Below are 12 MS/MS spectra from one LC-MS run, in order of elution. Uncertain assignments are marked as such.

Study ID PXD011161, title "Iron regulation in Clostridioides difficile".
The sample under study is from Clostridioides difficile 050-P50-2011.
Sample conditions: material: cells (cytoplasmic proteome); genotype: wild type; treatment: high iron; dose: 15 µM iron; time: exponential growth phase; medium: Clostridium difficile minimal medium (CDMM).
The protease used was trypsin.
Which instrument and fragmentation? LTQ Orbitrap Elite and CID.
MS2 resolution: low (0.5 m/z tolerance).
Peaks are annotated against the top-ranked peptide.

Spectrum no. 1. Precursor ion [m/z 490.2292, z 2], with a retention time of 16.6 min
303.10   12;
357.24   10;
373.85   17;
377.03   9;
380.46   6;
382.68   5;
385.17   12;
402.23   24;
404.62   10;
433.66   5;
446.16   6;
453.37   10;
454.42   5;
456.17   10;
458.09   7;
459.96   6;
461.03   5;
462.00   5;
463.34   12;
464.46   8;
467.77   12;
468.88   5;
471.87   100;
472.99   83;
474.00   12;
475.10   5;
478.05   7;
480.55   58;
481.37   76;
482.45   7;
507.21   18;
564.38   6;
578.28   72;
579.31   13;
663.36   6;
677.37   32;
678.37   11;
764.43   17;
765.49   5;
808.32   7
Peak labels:
m/z 507.21: y5
m/z 578.28: y6 +A
m/z 677.37: y7 +V
m/z 808.32: y8 +M
m/z 404.62: y8(2+)
m/z 303.10: b3 +GNM
m/z 402.23: b4 +V
m/z 385.17: b4-NH3
m/z 456.17: b5-NH3
m/z 481.37: parent-H2O(2+)
m/z 579.31: y6 isotope
m/z 678.37: y7 isotope
Peptide: GNMVAN[Deamidated]GTSK
Match confidence: 95%
Alternative assignments: nothing close
Modifications: deamidation on N6 | Calculated mass: 978.4440 Da | Bond coverage: 4 of 9

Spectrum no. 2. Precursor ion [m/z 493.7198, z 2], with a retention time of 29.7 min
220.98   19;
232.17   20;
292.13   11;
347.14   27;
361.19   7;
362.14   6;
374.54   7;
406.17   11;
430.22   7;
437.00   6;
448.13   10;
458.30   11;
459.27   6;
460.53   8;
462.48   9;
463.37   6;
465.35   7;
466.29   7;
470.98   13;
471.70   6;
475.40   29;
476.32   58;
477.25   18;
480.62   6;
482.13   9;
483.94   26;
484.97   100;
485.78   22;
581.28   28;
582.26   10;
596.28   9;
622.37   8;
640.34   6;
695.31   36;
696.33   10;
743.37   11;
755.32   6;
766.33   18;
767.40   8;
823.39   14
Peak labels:
m/z 232.17: y2 +GR
m/z 347.14: y3 +N[Deamidated]
m/z 581.28: y5 +SF
m/z 695.31: y6 +N
m/z 766.33: y7 +A
m/z 823.39: y8 +G
m/z 220.98: b2 +YG
m/z 292.13: b3 +A
m/z 406.17: b4 +N
m/z 640.34: b6 +SF
m/z 755.32: b7 +N[Deamidated]
m/z 622.37: b6-H2O
m/z 484.97: parent-H2O(2+)
m/z 582.26: y5 isotope
m/z 696.33: y6 isotope
m/z 767.40: y7 isotope
Peptide: YGANSFN[Deamidated]GR
Match confidence: 99%
Alternative assignments: nothing close
Modifications: deamidation on N7 | Calculated mass: 985.4254 Da | Bond coverage: 6 of 8

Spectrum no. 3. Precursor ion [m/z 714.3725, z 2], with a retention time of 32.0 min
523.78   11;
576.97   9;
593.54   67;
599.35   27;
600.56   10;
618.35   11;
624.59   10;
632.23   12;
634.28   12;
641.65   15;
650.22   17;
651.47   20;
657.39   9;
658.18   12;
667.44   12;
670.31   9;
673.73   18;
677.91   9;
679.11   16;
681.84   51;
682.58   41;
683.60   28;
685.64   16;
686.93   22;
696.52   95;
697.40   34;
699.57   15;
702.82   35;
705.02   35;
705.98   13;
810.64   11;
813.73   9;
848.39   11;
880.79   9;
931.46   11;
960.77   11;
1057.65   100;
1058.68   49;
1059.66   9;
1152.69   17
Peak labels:
m/z 618.35: y5
m/z 960.77: y8 +IN[Deamidated]N
m/z 1057.65: y9 +P
m/z 593.54: y10(2+) +K
m/z 658.18: y11(2+) +E
m/z 696.52: b6
m/z 810.64: b7 +N
m/z 1152.69: b10 +NLD
m/z 705.02: parent-H2O(2+)
m/z 697.40: b6 isotope
m/z 1058.68: y9 isotope
Peptide: IEKPIN[Deamidated]NNLDEK
Match confidence: 65%
Alternative assignments: IEKPINN[Deamidated]NLDEK [30%]

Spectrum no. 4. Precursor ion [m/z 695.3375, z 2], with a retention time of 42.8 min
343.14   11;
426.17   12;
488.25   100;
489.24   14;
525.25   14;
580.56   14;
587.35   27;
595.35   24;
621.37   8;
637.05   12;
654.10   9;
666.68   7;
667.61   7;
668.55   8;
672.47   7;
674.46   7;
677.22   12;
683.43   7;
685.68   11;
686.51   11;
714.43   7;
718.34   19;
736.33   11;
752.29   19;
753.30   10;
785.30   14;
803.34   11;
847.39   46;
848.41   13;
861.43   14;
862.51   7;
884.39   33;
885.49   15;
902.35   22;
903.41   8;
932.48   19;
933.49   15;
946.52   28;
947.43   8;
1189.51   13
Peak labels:
m/z 488.25: y4
m/z 587.35: y5 +V
m/z 718.34: y6 +M
m/z 847.39: y7 +E
m/z 946.52: y8 +V
m/z 1189.51: y11 +N[Deamidated]GA
m/z 595.35: y11(2+)
m/z 672.47: b7
m/z 803.34: b8 +M
m/z 902.35: b9 +V
m/z 426.17: b5-H2O
m/z 525.25: b6-H2O
m/z 785.30: b8-H2O
m/z 884.39: b9-H2O
m/z 489.24: y4 isotope
m/z 848.41: y7 isotope
m/z 885.49: b9-H2O isotope
m/z 903.41: b9 isotope
m/z 947.43: y8 isotope
Peptide: TVN[Deamidated]GAVEMVPESR
Match confidence: 95%
Alternative assignments: nothing close
Modifications: deamidation on N3 | Calculated mass: 1388.6606 Da | Bond coverage: 6 of 12 | Protein match: DNA-directed RNA polymerase subunit beta (rpoB, Q18CF1) | Position in protein: 616-628 | Organism: Clostridioides difficile

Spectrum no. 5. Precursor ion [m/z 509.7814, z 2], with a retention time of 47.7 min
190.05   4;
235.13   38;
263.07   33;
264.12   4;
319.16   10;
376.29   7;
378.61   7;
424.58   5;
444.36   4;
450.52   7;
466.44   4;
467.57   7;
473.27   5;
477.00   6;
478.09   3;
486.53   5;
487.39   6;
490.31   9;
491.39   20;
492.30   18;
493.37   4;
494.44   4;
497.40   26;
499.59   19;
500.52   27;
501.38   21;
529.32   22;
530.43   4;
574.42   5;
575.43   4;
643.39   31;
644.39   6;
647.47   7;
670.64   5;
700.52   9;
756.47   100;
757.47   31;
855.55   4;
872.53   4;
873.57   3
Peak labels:
m/z 319.16: y3 +N[Deamidated]GK
m/z 529.32: y5 +PL
m/z 643.39: y6 +N
m/z 756.47: y7 +I
m/z 263.07: b2 +YV
m/z 376.29: b3 +I
m/z 490.31: b4 +N
m/z 700.52: b6 +PL
m/z 872.53: b8 +N[Deamidated]G
m/z 473.27: b4-NH3
m/z 235.13: a2
m/z 500.52: parent-H2O(2+)
m/z 530.43: y5 isotope
m/z 644.39: y6 isotope
m/z 757.47: y7 isotope
Peptide: YVINPLN[Deamidated]GK
Match confidence: 95%
Alternative assignments: nothing close
Modifications: deamidation on N7 | Calculated mass: 1017.5495 Da | Bond coverage: 5 of 8 | Protein match: Leucine--tRNA ligase (leuS, Q182K8) | Position in protein: 311-319 | Organism: Clostridioides difficile

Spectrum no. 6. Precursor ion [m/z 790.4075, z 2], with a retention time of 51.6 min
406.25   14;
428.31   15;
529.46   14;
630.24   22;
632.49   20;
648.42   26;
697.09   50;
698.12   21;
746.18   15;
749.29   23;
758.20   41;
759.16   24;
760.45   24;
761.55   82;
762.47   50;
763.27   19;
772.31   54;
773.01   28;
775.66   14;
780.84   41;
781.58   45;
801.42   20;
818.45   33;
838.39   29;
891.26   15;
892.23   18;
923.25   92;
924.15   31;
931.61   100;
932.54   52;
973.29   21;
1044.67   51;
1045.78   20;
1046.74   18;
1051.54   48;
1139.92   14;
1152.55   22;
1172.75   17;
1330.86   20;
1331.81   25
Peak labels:
m/z 761.55: y7
m/z 931.61: y9 +GI
m/z 1044.67: y10 +I
m/z 1172.75: y11 +Q
m/z 1330.86: y13 +GT
m/z 648.42: b6
m/z 818.45: b8 +GI
m/z 630.24: b6-H2O
m/z 801.42: b8-NH3
m/z 780.84: parent-H2O(2+)
m/z 762.47: y7 isotope
m/z 932.54: y9 isotope
m/z 1045.78: y10 isotope
Peptide: TM[Oxidation]GTQIGIGIEDTVK isolated at M+1
Match confidence: 90%
Alternative assignments: nothing close
Modifications: oxidation on M2 | Calculated mass: 1577.7971 Da | Bond coverage: 5 of 14

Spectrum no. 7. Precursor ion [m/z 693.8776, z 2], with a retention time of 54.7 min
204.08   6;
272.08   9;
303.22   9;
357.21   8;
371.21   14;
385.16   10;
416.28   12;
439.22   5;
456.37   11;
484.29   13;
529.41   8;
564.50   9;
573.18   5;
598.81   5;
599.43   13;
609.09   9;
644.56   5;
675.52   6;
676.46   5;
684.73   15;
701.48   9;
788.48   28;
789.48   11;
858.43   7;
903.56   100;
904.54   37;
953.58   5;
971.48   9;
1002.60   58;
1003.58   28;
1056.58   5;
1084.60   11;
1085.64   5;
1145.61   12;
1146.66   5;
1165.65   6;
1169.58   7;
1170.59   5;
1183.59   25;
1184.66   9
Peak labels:
m/z 204.08: y2 +GK
m/z 303.22: y3 +V
m/z 416.28: y4 +L
m/z 529.41: y5 +I
m/z 644.56: y6 +D
m/z 701.48: y7 +G
m/z 788.48: y8 +S
m/z 903.56: y9 +D
m/z 1002.60: y10 +V
m/z 1145.61: y11 +E[Methyl]
m/z 573.18: y11(2+)
m/z 609.09: y12(2+) +A
m/z 385.16: b4
m/z 484.29: b5 +V
m/z 599.43: b6 +D
m/z 858.43: b9 +SGD
m/z 971.48: b10 +I
m/z 1084.60: b11 +L
m/z 1183.59: b12 +V
m/z 564.50: y11-H2O(2+)
m/z 953.58: b10-H2O
m/z 1165.65: b12-H2O
m/z 357.21: a4
m/z 456.37: a5
m/z 1056.58: a11
m/z 684.73: parent-H2O(2+)
m/z 789.48: y8 isotope
m/z 904.54: y9 isotope
m/z 1003.58: y10 isotope
m/z 1085.64: b11 isotope
m/z 1146.66: y11 isotope
m/z 1184.66: b12 isotope
Peptide: IGAE[Methyl]VDSGDILVGK
Match confidence: 90%
Alternative assignments: nothing close
Modifications: methylation on E4 | Calculated mass: 1385.7402 Da | Bond coverage: 11 of 13 | Protein match: DNA-directed RNA polymerase subunit beta (rpoB, Q18CF1) | Position in protein: 845-858 | Organism: Clostridioides difficile

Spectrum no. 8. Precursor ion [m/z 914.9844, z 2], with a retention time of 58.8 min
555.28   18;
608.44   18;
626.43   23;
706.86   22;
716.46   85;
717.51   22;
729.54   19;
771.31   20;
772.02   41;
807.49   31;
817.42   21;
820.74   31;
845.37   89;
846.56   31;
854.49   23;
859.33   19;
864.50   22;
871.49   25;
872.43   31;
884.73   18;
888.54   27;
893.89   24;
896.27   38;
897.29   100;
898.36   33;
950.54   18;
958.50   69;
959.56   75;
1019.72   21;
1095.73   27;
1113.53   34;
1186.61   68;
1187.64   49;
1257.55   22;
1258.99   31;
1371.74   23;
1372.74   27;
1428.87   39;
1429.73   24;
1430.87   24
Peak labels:
m/z 716.46: y6
m/z 845.37: y7 +E
m/z 958.50: y8 +I
m/z 1186.61: y10 +DI
m/z 1257.55: y11 +A
m/z 1371.74: y12 +N
m/z 1428.87: y13 +G
m/z 771.31: y14(2+) +I
m/z 864.50: y16(2+) +SV
m/z 871.49: b9
m/z 1113.53: b11 +IE
m/z 555.28: b6-NH3
m/z 626.43: b7-NH3
m/z 854.49: b9-NH3
m/z 717.51: y6 isotope
m/z 846.56: y7 isotope
m/z 1187.64: y10 isotope
m/z 1429.73: y13 isotope
Peptide: TSVIGNADIIENN[Deamidated]QLVK
Match confidence: 40%
Alternative assignments: TSVIGNADIIEN[Deamidated]NQLVK [35%]; TSVIGNADIIENNQ[Deamidated]LVK [20%]

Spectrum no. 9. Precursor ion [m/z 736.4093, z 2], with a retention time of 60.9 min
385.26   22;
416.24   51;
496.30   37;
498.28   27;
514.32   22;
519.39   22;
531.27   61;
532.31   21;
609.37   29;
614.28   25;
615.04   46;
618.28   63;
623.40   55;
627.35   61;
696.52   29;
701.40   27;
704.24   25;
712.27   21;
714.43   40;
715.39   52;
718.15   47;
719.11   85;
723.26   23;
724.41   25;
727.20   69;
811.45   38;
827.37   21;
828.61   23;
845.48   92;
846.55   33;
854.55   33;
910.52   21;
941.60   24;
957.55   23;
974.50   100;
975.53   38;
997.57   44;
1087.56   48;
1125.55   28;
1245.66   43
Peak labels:
m/z 416.24: y4
m/z 531.27: y5 +N[Deamidated]
m/z 618.28: y6 +S
m/z 845.48: y8 +LN
m/z 974.50: y9 +E
m/z 1087.56: y10 +L
m/z 1245.66: y12 +SA
m/z 623.40: y12(2+)
m/z 385.26: b4
m/z 498.28: b5 +L
m/z 627.35: b6 +E
m/z 854.55: b8 +LN
m/z 941.60: b9 +S
m/z 514.32: y5-NH3
m/z 827.37: y8-H2O
m/z 614.28: y12-H2O(2+)
m/z 609.37: b6-H2O
m/z 727.20: parent-H2O(2+)
m/z 532.31: y5 isotope
m/z 846.55: y8 isotope
m/z 975.53: y9 isotope
Peptide: ILSALELNSN[Deamidated]GALR
Match confidence: 98%
Alternative assignments: nothing close
Modifications: deamidation on N10 | Calculated mass: 1470.8042 Da | Bond coverage: 7 of 13

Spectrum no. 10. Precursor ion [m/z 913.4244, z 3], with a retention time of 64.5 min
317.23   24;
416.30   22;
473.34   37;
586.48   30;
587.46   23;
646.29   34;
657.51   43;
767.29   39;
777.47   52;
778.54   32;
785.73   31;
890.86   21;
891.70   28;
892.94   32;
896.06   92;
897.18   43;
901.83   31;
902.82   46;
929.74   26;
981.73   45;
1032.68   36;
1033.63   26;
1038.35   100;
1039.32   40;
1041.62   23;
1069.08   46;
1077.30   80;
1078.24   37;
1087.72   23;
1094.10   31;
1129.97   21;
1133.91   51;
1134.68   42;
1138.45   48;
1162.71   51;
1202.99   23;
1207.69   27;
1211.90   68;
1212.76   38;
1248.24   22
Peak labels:
m/z 317.23: y3 +AAR
m/z 416.30: y4 +V
m/z 473.34: y5 +G
m/z 586.48: y6 +L
m/z 657.51: y7 +A
m/z 785.73: y8 +Q
m/z 767.29: y14(2+)
m/z 981.73: y18(2+)
m/z 1038.35: y19(2+) +N
m/z 1138.45: y21(2+) +TV
m/z 777.47: b7
m/z 1041.62: b18(2+)
m/z 1077.30: b19(2+) +A
m/z 1133.91: b20(2+) +L
m/z 1211.90: b22(2+) +GV
m/z 1032.68: b18-H2O(2+)
m/z 1129.97: y21-H2O(2+) or y21-NH3(2+)
m/z 778.54: b7 isotope
Peptide: NGQYTVNSNNLGM[Oxidation]QN[Deamidated]DWQALGVAAR
Match confidence: 30%
Alternative assignments: NGQYTVNSNNLGM[Oxidation]Q[Deamidated]NDWQALGVAAR [10%]; N[Deamidated]GQYTVNSNNLGM[Oxidation]QNDWQALGVAAR [10%]; NGQYTVNSNN[Deamidated]LGM[Oxidation]QNDWQALGVAAR [5%]

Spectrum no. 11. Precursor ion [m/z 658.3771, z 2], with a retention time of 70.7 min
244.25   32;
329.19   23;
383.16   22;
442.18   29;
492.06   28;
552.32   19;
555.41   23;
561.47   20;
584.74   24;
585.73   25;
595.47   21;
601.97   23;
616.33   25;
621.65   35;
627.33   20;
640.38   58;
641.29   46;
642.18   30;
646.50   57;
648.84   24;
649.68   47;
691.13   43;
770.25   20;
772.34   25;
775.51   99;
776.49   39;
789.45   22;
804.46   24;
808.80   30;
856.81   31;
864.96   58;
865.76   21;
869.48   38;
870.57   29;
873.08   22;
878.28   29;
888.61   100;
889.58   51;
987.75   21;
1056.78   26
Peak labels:
m/z 775.51: y7
m/z 888.61: y8 +I
m/z 987.75: y9 +V
m/z 329.19: b3 +VNN[Deamidated]
m/z 1056.78: b10
m/z 649.68: parent-H2O(2+)
m/z 776.49: y7 isotope
m/z 889.58: y8 isotope
Peptide: VNN[Deamidated]VILSSLDIK
Match confidence: 20%
Alternative assignments: VN[Deamidated]NVILSSLDIK [15%]

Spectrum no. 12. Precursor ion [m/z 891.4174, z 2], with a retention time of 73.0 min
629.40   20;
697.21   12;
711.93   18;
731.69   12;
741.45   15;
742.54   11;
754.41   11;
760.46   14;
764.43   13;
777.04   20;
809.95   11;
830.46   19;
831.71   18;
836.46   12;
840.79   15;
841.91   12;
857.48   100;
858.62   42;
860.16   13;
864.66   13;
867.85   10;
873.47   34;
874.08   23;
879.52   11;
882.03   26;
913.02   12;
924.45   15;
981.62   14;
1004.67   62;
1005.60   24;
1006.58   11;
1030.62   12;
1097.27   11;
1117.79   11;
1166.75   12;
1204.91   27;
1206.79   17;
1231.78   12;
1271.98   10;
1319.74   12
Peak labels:
m/z 760.46: y6
m/z 857.48: y7 +P
m/z 1004.67: y8 +F
m/z 1117.79: y9 +I
m/z 1204.91: y10 +S
m/z 1319.74: y11 +D
m/z 924.45: b8
m/z 629.40: y5-NH3
m/z 882.03: parent-H2O(2+)
m/z 858.62: y7 isotope
m/z 1005.60: y8 isotope
Peptide: EFNADSIFPNFTHNK isolated at M+1
Match confidence: 85%
Alternative assignments: nothing close
Modifications: none | Calculated mass: 1779.8216 Da | Bond coverage: 6 of 14